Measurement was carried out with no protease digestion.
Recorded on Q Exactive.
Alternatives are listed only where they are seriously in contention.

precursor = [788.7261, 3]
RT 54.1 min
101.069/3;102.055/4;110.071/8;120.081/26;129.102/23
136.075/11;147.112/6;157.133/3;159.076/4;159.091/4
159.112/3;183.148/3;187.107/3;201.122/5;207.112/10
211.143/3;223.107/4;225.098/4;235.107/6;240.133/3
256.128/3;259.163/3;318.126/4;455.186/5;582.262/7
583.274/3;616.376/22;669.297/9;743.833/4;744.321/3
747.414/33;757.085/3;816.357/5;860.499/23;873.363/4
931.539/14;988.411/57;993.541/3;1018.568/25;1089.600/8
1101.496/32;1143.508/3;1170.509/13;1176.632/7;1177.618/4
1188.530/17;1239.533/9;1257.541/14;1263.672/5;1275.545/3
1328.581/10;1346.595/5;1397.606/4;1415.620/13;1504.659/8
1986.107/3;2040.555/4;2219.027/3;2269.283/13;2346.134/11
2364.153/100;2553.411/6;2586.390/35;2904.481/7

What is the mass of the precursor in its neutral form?
The m/z less the proton mass (1.00728), all multiplied by 3, is 2363.156 Da.

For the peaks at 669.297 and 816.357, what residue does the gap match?
The gap is 147.060, which matches phenylalanine (F), residue mass 147.068.

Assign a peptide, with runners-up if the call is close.
RYFDSFGDLSSASAIMGNAKVK
Chance of being right: 99%

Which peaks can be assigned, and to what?
147.112 (y1), 616.376 (y6), 747.414 (y7), 860.499 (y8), 931.539 (y9), 1018.568 (y10), 1089.600 (y11), 1176.632 (y12), 1263.672 (y13), 582.262 (b4), 669.297 (b5), 816.357 (b6), 988.411 (b8), 1101.496 (b9), 1188.530 (b10), 1275.545 (b11), 1346.595 (b12), 1504.659 (b14), 129.102 (y1-H2O), 1170.509 (b10-H2O), 1257.541 (b11-H2O), 1328.581 (b12-H2O), 1415.620 (b13-H2O), 743.833 (b14-H2O^2+), 744.321 (b14-NH3^2+), 2364.153 (precursor), 159.076 (internal-SA), 201.122 (internal-LS), 207.112 (internal-SF-CO), 235.107 (internal-SF), 120.081 (immonium F), 136.075 (immonium Y)